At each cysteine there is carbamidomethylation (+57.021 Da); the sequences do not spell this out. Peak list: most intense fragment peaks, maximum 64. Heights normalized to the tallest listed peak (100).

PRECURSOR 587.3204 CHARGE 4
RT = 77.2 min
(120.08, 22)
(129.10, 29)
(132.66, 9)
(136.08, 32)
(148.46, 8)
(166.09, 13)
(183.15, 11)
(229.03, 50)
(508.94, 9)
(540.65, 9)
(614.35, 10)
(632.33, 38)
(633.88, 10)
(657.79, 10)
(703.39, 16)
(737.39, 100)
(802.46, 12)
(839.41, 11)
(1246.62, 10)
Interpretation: KVTLTCVAPLSGVDFQLRRGE
Confidence in the match: highly likely
Calculated mass: 2345.2526 Da; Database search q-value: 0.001; Protein: Alpha-1B-glycoprotein (A1BG, P04217); Position in protein: 227-247; Taxon: Homo sapiens; Precursor neutral mass: 2345.252 Da; Order taken from the database: K1-C6, P9-L10, S11-G12, V13-E21
Marked peaks:
120.08 imm(F)
614.35 b12 2+
632.33 y11 2+
703.39 b6
737.39 y13 2+
802.46 b7
1246.62 y11-NH3

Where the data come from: The origin of the sample is Homo sapiens. Sample conditions: material: frontal cortex; clinical group: Alzheimer's disease. The sample was digested using Lys-N. MS2 spectra: HCD, acquired on Orbitrap Eclipse.